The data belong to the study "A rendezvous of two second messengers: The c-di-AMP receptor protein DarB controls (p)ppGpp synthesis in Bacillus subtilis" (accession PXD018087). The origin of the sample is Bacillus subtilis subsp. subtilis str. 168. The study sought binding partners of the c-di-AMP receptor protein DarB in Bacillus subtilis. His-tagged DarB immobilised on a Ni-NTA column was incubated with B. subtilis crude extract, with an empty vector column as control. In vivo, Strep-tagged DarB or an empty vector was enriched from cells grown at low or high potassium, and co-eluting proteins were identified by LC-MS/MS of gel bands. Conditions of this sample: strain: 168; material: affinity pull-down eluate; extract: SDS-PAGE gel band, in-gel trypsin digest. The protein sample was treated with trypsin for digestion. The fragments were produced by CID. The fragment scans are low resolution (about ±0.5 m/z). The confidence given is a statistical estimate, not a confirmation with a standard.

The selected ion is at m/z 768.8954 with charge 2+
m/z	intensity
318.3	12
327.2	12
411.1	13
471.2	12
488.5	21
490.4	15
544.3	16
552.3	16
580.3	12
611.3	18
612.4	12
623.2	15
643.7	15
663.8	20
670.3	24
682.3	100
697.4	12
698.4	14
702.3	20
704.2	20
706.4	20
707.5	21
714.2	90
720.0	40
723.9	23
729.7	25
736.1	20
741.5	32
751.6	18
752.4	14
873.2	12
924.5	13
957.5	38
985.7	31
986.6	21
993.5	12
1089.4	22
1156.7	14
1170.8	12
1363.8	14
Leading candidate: M(ox)GYALAEAAVQLGAR (0.90)
Modifications: oxidation on M1; Monoisotopic mass: 1535.7766 Da; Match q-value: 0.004; Protein: Coenzyme A biosynthesis bifunctional protein CoaBC (coaBC, O35033); Location: 217-231; Species: Bacillus subtilis; Measured neutral mass: 1535.776 Da
Assignments:
318.3	12	unknown
327.2	12	unknown
411.1	13	a4
471.2	12	unknown
488.5	21	unknown
490.4	15	unknown
544.3	16	y5
552.3	16	b5
580.3	12	unknown
611.3	18	unknown
612.4	12	unknown
623.2	15	b6
643.7	15	unknown
663.8	20	unknown
670.3	24	unknown
682.3	100	unknown
697.4	12	y7-NH3
698.4	14	unknown
702.3	20	unknown
704.2	20	unknown
706.4	20	unknown
707.5	21	unknown
714.2	90	y7
720.0	40	unknown
723.9	23	unknown
729.7	25	unknown
736.1	20	unknown
741.5	32	unknown
751.6	18	unknown
752.4	14	unknown
873.2	12	unknown
924.5	13	unknown
957.5	38	unknown
985.7	31	y10
986.6	21	y10 isotope
993.5	12	b10
1089.4	22	unknown
1156.7	14	unknown
1170.8	12	unknown
1363.8	14	unknown